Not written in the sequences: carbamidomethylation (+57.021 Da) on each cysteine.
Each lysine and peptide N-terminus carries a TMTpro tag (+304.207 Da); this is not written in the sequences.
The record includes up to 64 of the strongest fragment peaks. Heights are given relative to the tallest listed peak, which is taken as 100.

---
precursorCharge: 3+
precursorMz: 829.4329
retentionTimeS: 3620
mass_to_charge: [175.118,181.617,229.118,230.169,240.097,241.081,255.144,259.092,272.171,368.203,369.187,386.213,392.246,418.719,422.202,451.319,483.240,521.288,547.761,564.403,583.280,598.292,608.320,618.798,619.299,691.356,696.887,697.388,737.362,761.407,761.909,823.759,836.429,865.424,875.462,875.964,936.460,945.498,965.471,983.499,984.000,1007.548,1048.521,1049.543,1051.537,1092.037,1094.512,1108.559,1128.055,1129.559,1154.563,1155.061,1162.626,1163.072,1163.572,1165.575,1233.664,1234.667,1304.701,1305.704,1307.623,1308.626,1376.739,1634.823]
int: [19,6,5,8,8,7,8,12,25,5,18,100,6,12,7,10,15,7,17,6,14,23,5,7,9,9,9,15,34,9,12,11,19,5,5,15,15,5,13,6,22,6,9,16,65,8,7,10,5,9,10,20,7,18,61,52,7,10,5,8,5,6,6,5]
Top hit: SESEVEEAAAIIAQRPDNPR, 0.99
Modified residues: only the fixed ones
Monoisotopic mass: 2485.2733 Da
Precursor error: +1.4 ppm
Explained intensity: 51%
Bonds covered: 12 of 19
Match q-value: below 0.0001
Protein: Drebrin (DBN1, Q16643)
Location: 272-291
Taxon: Homo sapiens
Observed mass: 2485.277 Da
Residues the ladder does not order: I11-R15, P16-D17
Marked peaks:
m/z 175.118: y1+
m/z 229.118: EV internal
m/z 241.081: EE-H2O internal
m/z 255.144: y2-NH3+
m/z 259.092: EE internal
m/z 272.171: y2+
m/z 368.203: y3-H2O+
m/z 369.187: y3-NH3+
m/z 386.213: y3+
m/z 392.246: b1+
m/z 521.288: b2+
m/z 598.292: y5+
m/z 608.320: b3+
m/z 696.887: y13++
m/z 697.388: y13++ M+1
m/z 737.362: b4+
m/z 761.407: y14++
m/z 761.909: y14++ M+1
m/z 823.759: precursor-NH3+++
m/z 836.429: b5+
m/z 865.424: y7-NH3+
m/z 875.462: y16++
m/z 936.460: y8-NH3+
m/z 965.471: b6+
m/z 983.499: y18++
m/z 1049.543: y9-NH3+
m/z 1094.512: b7+
m/z 1162.626: y10-NH3+
m/z 1233.664: y11-NH3+
m/z 1234.667: y11-NH3+ M+1
m/z 1304.701: y12-NH3+
m/z 1305.704: y12-NH3+ M+1
m/z 1307.623: b10+
m/z 1308.626: b10+ M+1

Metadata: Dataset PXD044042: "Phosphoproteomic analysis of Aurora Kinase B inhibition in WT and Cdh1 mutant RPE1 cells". The sample was sourced from Homo sapiens. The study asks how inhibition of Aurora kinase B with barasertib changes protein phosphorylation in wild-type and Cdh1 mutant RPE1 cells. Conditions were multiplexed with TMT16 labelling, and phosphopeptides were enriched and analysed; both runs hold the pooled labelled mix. Sample details: strain: RPE1; material: cells; tmt mix: wild type and Cdh1 mutant, barasertib and untreated. The sample was digested using trypsin. Run on Orbitrap Eclipse, fragmented with HCD.